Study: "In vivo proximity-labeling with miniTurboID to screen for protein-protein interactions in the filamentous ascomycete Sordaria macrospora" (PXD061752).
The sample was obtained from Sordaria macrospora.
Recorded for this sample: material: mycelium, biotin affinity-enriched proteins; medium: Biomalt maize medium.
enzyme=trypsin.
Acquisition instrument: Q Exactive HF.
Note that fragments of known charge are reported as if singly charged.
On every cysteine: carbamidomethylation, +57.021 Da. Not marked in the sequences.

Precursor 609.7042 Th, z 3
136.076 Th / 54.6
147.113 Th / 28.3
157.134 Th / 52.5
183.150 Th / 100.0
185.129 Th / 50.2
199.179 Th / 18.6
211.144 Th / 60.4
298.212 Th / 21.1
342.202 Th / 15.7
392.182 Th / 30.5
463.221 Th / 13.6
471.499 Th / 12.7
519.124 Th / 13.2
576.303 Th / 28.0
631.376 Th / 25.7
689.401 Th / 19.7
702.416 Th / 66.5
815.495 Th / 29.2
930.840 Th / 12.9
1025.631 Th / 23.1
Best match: LAIIDYIPLLASQLGVK - 90%
PTMs: none
Formula: C87H147N19O23
Calculated mass: 1826.0917 Da
Precursor mass error: -0.5 ppm
Share of listed intensity explained: 82%
From protein: Protein phosphatase PP2A regulatory subunit A (SMACR_01919, A0A8S8ZHQ9)
Observed mass: 1826.091 Da
Residues whose order the peaks leave open: L1-A2, I4-I7, P8-L9, S12-V16
Assigned peaks:
mz,ion
183.150,int IP-CO
702.416,y7+
211.144,int IP
136.076,Y immonium
157.134,a2+
185.129,b2+
392.182,int IDY
815.495,y8+
147.113,y1+
631.376,y6+
1025.631,y10+
298.212,b3+
342.202,int IID